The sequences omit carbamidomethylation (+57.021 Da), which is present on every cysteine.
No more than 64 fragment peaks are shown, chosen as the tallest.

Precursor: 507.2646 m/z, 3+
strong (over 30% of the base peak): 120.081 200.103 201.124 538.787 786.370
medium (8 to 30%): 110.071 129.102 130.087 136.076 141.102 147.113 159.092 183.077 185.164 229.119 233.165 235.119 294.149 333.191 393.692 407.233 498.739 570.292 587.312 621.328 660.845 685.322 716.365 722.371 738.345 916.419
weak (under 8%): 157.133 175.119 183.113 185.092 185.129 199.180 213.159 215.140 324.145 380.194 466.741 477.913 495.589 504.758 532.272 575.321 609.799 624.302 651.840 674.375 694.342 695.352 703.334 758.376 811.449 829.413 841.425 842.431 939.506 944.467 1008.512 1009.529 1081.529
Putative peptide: AQFPHQHVELWK (prob. 99%)
Formula: C72H102N20O17
Calculated mass: 1518.7732 Da
Mass error: -0.8 ppm
Share of listed intensity explained: 36%
Residues the ladder does not order: A1-Q2, H7-V8, E9-L10
Fragment ions: [(120.081, "imm F"), (200.103, "b2+"), (538.787, "y8++"), (587.312, "y9++"), (147.113, "y1+"), (110.071, "imm H"), (129.102, "y1-H2O+"), (183.077, "b2-NH3+"), (660.845, "y10++"), (159.092, "imm W"), (130.087, "y1-NH3+"), (333.191, "y2+"), (716.365, "y11-NH3++"), (811.449, "y6+"), (939.506, "y7+"), (575.321, "y4+"), (651.840, "y10-H2O++")]

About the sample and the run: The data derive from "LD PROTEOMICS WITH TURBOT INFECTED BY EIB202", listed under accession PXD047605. The sample material stems from Scophthalmus maximus. The digest was prepared with trypsin. Tandem mass spectra were obtained on Q Exactive HF by means of HCD fragmentation.